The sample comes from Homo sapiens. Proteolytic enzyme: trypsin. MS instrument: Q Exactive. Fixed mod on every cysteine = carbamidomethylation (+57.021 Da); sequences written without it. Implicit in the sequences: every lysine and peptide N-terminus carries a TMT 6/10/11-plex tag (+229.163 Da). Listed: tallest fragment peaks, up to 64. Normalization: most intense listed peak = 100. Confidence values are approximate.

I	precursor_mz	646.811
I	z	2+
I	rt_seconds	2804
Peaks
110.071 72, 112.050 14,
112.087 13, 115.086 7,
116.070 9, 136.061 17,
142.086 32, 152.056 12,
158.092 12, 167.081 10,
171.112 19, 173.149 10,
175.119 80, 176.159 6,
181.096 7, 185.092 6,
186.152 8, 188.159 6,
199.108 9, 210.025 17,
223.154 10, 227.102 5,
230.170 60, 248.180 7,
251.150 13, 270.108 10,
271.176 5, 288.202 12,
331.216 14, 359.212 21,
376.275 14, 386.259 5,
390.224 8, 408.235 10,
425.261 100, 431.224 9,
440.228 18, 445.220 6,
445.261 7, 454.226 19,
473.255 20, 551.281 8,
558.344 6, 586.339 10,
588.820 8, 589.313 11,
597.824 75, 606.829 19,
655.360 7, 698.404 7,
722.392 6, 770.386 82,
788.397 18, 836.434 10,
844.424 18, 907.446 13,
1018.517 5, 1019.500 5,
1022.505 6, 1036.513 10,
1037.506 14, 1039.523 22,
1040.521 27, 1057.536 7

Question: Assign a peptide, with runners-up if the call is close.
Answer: ENLS(ph)DHLR
Probability correct: 99%

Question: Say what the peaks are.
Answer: y1 = 175.119 | y2 = 288.202 | y3 = 425.261 | b1 = 359.212 | b2 = 473.255 | b3 = 586.339 | y1-NH3 = 158.092 | y2-NH3 = 271.176 | y3-NH3 = 408.235 | y6-H3PO4 = 722.392 | y7-H3PO4 = 836.434 | b4-H3PO4 = 655.360 | b5-H3PO4 = 770.386 | b6-H3PO4 = 907.446 | b6-H3PO4++ = 454.226 | a1 = 331.216 | a2 = 445.261 | a3 = 558.344 | precursor-H3PO4++ = 597.824 | int HL-CO = 223.154 | int HL = 251.150 | imm. H = 110.071 | imm. R-NH3 = 112.087 | cleaved tag = 230.170

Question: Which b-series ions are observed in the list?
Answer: b1, b2 and b3.

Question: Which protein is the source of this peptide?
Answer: NK-tumor recognition protein (NKTR, P30414), residues 863 to 870.

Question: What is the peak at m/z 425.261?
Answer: The peak at m/z 425.261 belongs to y3, i.e. the last 3 residues (HLR), charge 1+.

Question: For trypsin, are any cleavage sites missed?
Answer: It has none.